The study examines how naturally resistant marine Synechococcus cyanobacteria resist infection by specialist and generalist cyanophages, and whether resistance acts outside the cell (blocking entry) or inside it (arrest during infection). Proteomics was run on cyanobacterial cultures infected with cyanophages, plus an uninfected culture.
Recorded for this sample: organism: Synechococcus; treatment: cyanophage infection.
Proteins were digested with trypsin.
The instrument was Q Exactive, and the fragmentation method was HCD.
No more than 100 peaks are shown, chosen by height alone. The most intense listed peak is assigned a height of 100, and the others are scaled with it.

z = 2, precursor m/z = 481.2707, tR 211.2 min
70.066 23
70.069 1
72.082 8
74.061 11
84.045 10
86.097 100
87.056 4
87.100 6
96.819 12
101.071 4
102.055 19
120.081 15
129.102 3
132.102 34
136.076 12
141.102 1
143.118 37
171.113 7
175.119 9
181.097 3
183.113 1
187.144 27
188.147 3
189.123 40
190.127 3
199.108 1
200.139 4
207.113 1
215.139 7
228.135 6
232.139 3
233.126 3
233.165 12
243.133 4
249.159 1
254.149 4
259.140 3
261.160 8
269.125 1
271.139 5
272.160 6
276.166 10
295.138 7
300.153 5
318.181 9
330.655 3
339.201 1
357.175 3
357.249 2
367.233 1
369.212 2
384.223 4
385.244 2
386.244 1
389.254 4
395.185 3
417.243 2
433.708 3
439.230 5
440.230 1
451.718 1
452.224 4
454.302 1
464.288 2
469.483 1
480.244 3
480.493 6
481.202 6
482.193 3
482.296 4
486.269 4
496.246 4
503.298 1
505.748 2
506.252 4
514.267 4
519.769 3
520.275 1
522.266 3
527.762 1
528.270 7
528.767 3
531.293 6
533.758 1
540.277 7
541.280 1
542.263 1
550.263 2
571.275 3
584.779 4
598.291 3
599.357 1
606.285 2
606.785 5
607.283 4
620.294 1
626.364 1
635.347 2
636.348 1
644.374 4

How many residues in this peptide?
9 residues.

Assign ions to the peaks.
132.102 (y1 +L); 189.123 (y2 +G); 261.160 (b2 +FL); 318.181 (b3 +G); 531.293 (b5 +VN); 644.374 (b6 +L); 171.113 (y2-H2O); 300.153 (y3-H2O); 528.270 (y5-NH3); 514.267 (b5-NH3); 626.364 (b6-H2O); 233.165 (a2); 503.298 (a5); 200.139 (int NL-CO); 215.139 (int LE-CO); 228.135 (int NL); 243.133 (int LE); 271.139 (int GVN); 357.175 (int NLE); 384.223 (int LGVN); 72.082 (imm V); 84.045 (imm E-H2O); 86.097 (imm L/I); 87.056 (imm N); 102.055 (imm E); 120.081 (imm F); 87.100 (imm L/I 13C); 190.127 (y2 13C)

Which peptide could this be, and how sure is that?
- FLGVNLEGL | high